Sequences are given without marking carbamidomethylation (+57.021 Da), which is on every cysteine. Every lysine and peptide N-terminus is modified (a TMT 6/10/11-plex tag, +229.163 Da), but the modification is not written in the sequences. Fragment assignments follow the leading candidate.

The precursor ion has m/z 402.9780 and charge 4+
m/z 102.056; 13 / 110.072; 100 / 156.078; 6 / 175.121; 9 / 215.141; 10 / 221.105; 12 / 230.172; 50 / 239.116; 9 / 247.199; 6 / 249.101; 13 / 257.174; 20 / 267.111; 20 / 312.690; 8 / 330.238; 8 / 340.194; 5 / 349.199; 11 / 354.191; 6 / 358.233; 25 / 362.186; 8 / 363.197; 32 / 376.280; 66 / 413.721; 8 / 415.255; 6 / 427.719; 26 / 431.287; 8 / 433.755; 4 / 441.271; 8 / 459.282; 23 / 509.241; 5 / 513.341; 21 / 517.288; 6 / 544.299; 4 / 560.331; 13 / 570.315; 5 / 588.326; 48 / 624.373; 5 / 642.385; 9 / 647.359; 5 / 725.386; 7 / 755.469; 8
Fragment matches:
110.072 imm. H
376.280 y1
230.172 tag ion
588.326 b3
363.197 b4++
427.719 b5++
358.233 b1
459.282 b2
513.341 y2
267.111 int EH
257.174 y2++
102.056 imm. E
249.101 int EH-H2O
560.331 a3
642.385 y3
239.116 int EH-CO
441.271 b2-H2O
330.238 a1
312.690 y3-H2O++
755.469 y4
431.287 a2
725.386 b4
354.191 b4-H2O++
624.373 y3-H2O
509.241 int EHEL
570.315 b3-H2O
433.755 y5-H2O++
First choice: QTEHELEHK
ID confidence: 99%
Modified residues: only the fixed ones; Calculated monoisotopic mass: 1607.8673 Da; Precursor error: +9.7 ppm; Matched intensity: 85%; Bond coverage: 8 of 8; Protein: Uncharacterized protein (Dhaf_1120, B8FZV6); Observed mass: 1607.883 Da

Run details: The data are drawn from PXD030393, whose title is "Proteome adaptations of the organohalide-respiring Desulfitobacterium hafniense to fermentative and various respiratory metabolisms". Source organism: Desulfitobacterium hafniense DCB-2. Sample conditions: strain: DCB-2; material: cells; extract: OFF-Gel peptide fraction; fraction: 05. The protease here was trypsin. Precursors were fragmented using HCD; instrument: Orbitrap Fusion Lumos.